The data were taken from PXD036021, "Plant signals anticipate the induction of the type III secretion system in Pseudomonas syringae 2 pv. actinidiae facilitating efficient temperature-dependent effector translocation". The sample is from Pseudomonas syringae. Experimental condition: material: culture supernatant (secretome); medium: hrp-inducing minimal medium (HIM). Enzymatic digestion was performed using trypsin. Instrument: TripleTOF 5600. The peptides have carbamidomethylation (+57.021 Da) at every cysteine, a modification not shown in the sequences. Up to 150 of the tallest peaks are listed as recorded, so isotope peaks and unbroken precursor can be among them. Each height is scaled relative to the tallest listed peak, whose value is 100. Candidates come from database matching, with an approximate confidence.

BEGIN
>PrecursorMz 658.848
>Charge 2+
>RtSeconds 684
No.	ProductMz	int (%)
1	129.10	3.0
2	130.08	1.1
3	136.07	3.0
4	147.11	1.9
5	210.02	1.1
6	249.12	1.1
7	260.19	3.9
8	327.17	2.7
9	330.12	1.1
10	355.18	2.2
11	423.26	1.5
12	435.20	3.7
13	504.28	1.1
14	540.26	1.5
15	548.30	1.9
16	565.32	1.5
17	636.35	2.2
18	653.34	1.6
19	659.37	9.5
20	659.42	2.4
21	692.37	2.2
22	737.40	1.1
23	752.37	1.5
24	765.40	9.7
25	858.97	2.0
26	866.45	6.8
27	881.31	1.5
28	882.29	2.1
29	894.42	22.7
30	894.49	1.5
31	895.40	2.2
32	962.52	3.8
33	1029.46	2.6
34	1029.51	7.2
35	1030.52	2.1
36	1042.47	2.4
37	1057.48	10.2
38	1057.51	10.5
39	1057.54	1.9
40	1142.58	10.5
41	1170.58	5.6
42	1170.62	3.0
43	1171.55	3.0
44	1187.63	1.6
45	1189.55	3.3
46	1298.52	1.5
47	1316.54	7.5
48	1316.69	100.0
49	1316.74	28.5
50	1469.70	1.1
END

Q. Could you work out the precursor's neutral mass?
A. 1315.681 Da. Working: subtract the proton mass 1.00728 from the m/z, then multiply by 2.

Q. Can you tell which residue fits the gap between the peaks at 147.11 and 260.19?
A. The gap equals 113.08 and corresponds to leucine or isoleucine (L/I), which has a residue mass of 113.08.

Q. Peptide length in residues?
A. It has 11 residues.

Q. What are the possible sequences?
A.
  [Gln->pyro-Glu]-QSRPLAEEYLK	99%

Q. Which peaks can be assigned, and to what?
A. 130.08 -> y1-NH3, 147.11 -> y1, 260.19 -> y2, 355.18 -> b3, 423.26 -> y3, 435.20 -> b4-NH3, 565.32 -> b5, 636.35 -> b6, 737.40 -> a7, 752.37 -> y6, 765.40 -> b7, 866.45 -> a8, 894.42 -> b8, 962.52 -> y8, 1029.51 -> a9, 1057.48 -> b9, 1170.58 -> b10, 1187.63 -> y10-H2O, 1316.69 -> precursor

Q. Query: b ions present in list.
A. b3, b5, b6, b7, b8, b9 and b10.

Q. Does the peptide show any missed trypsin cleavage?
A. Zero.

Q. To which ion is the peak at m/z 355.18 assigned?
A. You are looking at b3 at m/z 355.18, which corresponds to the first 3 residues (QSR), charge 1+.

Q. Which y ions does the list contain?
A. y1, y2, y3, y6 and y8.